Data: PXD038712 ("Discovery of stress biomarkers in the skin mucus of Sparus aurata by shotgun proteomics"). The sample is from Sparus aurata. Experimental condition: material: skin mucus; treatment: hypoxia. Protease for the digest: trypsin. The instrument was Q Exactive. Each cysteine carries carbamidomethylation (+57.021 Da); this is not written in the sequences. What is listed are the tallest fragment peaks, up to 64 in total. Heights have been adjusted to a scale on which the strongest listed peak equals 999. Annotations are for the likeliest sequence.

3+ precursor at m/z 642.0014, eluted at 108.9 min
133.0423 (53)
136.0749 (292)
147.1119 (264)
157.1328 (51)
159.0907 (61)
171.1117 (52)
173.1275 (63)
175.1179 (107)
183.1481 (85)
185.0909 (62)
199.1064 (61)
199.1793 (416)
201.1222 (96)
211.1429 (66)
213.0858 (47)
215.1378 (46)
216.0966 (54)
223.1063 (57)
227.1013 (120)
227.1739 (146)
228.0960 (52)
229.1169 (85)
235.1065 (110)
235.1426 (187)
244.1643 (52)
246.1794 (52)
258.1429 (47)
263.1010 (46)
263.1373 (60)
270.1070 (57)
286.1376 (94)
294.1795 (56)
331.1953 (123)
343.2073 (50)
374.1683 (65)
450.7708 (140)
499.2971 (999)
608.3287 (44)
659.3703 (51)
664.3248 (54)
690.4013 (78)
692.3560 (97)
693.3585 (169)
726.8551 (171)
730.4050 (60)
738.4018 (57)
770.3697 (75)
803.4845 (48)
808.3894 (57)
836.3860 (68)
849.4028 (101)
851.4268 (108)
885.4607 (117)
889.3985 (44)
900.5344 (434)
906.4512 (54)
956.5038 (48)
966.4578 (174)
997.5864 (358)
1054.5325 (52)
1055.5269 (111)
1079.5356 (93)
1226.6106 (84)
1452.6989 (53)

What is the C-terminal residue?
K, that is, lysine.

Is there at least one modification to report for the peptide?
No, none to report.

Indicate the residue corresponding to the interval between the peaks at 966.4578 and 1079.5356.
The gap amounts to 113.0778; the matching residue is leucine or isoleucine (L/I) at residue mass 113.0841.

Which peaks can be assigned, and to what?
147.1119 = y1 +K, 294.1795 = y2 +F, 693.3585 = y5 +ENR, 851.4268 = y7 +SA, 966.4578 = y8 +D, 1079.5356 = y9 +I, 1226.6106 = y10 +F, 1452.6989 = y12 +PE, 726.8551 = y12(2+), 770.3697 = y13(2+) +S, 849.4028 = y15(2+) +GT, 227.1739 = b2 +IL, 1055.5269 = b10-H2O, 199.1793 = a2, 286.1376 = TSP internal, 374.1683 = PEF internal

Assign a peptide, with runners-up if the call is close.
ILGTSPEFIDSAENRFK
How sure: very strong